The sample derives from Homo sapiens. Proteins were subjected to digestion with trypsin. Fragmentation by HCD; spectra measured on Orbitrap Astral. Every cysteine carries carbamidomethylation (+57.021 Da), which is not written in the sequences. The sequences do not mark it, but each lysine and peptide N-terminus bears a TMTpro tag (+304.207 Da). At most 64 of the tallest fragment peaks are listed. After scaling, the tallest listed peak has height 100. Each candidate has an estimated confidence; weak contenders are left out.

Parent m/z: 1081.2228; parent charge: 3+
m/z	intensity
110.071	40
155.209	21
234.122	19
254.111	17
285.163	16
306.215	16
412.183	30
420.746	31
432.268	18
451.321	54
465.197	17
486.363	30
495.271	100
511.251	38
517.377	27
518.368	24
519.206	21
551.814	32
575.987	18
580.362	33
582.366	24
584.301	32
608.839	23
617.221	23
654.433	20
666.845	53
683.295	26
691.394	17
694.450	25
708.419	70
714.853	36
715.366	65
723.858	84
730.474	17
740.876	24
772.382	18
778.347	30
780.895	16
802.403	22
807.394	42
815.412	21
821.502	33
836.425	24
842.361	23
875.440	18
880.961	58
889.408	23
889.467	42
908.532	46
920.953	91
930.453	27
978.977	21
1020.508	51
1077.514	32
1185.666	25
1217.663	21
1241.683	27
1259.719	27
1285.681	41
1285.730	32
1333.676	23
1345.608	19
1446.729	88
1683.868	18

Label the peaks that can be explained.
Imm-H: 110.071
internal PQGE: 412.183
y1: 451.321
internal TFES: 465.197
b6 2+: 495.271
internal PQGEV: 511.251
b2: 517.377
b7 2+: 551.814
y2: 580.362
b3: 654.433
b9 2+: 666.845
y3-NH3: 691.394
y3: 708.419
b10-H2O 2+: 714.853
b10 2+: 723.858
b11 2+: 772.382
y4: 821.502
b12 2+: 836.425
y13-H2O 2+: 889.467
y5: 908.532
b14-NH3 2+: 920.953
b15 2+: 978.977
b16-H2O 2+: 1020.508
b8: 1217.663
y8: 1285.681
b10: 1446.729

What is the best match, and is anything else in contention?
VLHYGDLDDNPQGEVTFESLQEK - 99%

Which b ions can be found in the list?
b2, b3, b6, b7, b8, b9, b10, b11, b12 and b15.

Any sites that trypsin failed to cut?
There are none.

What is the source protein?
Engulfment and cell motility protein 2 (ELMO2, Q96JJ3), residues 578 to 600.